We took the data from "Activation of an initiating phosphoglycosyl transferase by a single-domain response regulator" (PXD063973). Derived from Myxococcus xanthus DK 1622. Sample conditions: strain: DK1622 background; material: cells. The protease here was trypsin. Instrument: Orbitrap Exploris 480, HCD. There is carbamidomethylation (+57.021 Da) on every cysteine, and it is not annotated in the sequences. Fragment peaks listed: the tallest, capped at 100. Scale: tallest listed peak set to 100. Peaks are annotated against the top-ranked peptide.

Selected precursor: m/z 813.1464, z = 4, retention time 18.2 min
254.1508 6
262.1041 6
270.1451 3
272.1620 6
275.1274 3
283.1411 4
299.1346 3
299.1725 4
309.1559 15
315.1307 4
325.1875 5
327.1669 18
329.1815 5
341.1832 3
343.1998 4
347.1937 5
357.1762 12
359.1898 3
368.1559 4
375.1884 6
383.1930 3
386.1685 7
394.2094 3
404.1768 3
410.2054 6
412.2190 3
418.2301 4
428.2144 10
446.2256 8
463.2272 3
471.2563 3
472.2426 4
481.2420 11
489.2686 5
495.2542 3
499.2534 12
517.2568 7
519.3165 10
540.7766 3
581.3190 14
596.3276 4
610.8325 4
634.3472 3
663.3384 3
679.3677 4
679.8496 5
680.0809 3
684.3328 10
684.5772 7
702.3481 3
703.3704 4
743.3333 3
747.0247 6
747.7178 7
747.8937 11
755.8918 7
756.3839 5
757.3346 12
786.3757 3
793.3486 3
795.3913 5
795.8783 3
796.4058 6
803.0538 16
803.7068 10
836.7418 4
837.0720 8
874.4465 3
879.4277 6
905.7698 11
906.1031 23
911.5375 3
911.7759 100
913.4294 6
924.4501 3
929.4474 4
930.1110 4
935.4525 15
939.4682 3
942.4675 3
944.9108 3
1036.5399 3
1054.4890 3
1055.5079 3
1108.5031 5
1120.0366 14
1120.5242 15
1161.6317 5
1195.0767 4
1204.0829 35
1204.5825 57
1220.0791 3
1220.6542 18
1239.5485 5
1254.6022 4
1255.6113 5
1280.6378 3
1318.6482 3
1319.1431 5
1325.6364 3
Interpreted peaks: 519.3165 -> y5 | 634.3472 -> y6 +D | 1220.6542 -> y11 | 610.8325 -> y11 2+ | 679.3677 -> y12 2+ +H | 747.8937 -> y13 2+ +H | 942.4675 -> y16 2+ +HHD | 1120.0366 -> y19 2+ +PEE | 747.0247 -> y19 3+ | 1204.0829 -> y21 2+ +PA | 803.0538 -> y21 3+ | 1254.6022 -> y22 2+ +T | 836.7418 -> y22 3+ | 1318.6482 -> y24 2+ +GA | 879.4277 -> y24 3+ | 911.7759 -> y25 3+ +P | 935.4525 -> y26 3+ +A | 262.1041 -> b3 +SSS | 375.1884 -> b4 +I | 446.2256 -> b5 +A | 517.2568 -> b6 +A | 930.1110 -> b27 3+ | 796.4058 -> y14-H2O 2+ | 1195.0767 -> y21-H2O 2+ | 357.1762 -> b4-H2O | 428.2144 -> b5-H2O | 499.2534 -> b6-H2O | 347.1937 -> a4 | 418.2301 -> a5 | 489.2686 -> a6 | 254.1508 -> internal SIA-H2O | 270.1451 -> internal ATP | 272.1620 -> internal SIA | 275.1274 -> internal HH | 327.1669 -> internal PGAT | 341.1832 -> internal ATPA | 343.1998 -> internal SIAA | 702.3481 -> internal PNYLVD | 837.0720 -> y22 3+ isotope | 1204.5825 -> y21 2+ isotope | 1319.1431 -> y24 2+ isotope
Top hit: SSSIAAPGATPAPEEHHDHHPNYLVDGTTIK
Chance of being right: 99%
Formula: C141H213N41O48; Calculated monoisotopic mass: 3248.5487 Da; Backbone bonds with an ion: 15 of 30; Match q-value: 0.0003; Species: Myxococcus xanthus; Measured neutral mass: 3248.556 Da